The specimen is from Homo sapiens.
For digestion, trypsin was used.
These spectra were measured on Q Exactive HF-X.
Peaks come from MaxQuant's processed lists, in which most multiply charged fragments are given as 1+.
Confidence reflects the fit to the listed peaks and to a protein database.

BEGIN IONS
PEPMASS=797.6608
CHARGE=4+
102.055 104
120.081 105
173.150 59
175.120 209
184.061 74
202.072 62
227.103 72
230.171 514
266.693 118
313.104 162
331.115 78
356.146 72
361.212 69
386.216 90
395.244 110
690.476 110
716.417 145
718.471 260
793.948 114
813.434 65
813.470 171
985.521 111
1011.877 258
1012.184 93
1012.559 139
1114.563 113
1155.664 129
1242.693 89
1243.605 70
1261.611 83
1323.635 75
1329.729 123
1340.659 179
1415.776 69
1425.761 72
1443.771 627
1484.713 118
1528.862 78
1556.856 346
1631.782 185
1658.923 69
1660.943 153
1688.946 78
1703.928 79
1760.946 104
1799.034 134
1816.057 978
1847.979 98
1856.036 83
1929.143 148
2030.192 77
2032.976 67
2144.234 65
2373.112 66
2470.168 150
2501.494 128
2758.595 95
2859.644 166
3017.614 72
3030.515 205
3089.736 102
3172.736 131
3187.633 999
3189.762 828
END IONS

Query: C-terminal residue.
Arginine, i.e. R.

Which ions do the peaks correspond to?
- 175.120: y1
- 386.216: y3
- 813.434: y7
- 985.521: y9
- 1114.563: y10
- 1243.605: y11
- 1340.659: y12
- 1484.713: y14
- 1631.782: y15
- 2032.976: y19
- 2373.112: y23
- 2470.168: y24
- 361.212: b1
- 718.471: b2
- 1155.664: b7
- 1242.693: b8
- 1329.729: b9
- 1443.771: b10
- 1556.856: b11
- 1703.928: b12
- 1760.946: b13
- 1847.979: b14
- 1425.761: b10-H2O
- 690.476: a2
- 1415.776: a10
- 1528.862: a11
- 3187.633: precursor
- 356.146: int(PEE)
- 102.055: imm. E
- 120.081: imm. F
- 230.171: tag ion

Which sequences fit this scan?
[TMT6plex]-MK[TMT6plex]PPGGESSNLFGSPEEATPSSRPNR - firm, 99%

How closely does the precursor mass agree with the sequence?
Taking 797.6606 as the calculated m/z, the error equals +0.2 ppm.